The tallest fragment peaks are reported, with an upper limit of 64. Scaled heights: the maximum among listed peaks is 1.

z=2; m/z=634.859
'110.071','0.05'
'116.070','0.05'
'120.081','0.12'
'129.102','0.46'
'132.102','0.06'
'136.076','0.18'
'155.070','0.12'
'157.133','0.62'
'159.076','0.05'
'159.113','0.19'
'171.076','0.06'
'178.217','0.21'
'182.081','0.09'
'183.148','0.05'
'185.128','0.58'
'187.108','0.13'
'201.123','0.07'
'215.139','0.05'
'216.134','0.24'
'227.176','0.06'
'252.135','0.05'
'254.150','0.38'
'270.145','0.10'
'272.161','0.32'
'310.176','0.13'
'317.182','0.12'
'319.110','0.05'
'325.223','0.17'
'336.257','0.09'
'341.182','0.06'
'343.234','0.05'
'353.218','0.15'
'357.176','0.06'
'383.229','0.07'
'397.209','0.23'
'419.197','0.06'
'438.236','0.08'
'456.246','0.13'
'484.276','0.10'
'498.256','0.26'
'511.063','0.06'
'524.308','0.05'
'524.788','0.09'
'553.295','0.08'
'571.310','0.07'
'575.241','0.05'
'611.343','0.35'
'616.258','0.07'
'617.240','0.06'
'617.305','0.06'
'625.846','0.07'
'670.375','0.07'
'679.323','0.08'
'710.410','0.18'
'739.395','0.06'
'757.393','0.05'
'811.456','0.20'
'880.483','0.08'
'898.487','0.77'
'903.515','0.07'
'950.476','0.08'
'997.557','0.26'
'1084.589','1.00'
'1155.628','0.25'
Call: LASVSTVLTSKY
Posterior probability: 99%
Other contenders: -
Mods: none | Monoisotopic mass: 1267.7024 Da | Share of listed intensity explained: 67% | Bond coverage: 11 of 11 | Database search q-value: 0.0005 | From protein: Hemoglobin subunit alpha (HBA1, P69905) | Protein positions: 130-141 | Precursor neutral mass: 1267.703 Da
Interpreted peaks:
136.08 imm(Y)
157.13 a2
159.08 internal AS
159.11 internal SV-CO
182.08 y1
185.13 b2
187.11 internal SV
201.12 internal TV
215.14 internal LT
216.13 internal SK
254.15 b3-H2O
272.16 b3
310.18 y2
317.18 internal TSK
353.22 b4-H2O
397.21 y3
498.26 y4
611.34 y5
710.41 y6
811.46 y7
880.48 y8-H2O
898.49 y8
997.56 y9
1084.59 y10
1155.63 y11

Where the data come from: Species of origin: Homo sapiens. Sample details: extract: HLA-I bound peptides (immunoprecipitation). Sample preparation did not include digestion with a protease. Fragmentation was carried out by HCD, with Orbitrap Fusion Lumos as the instrument.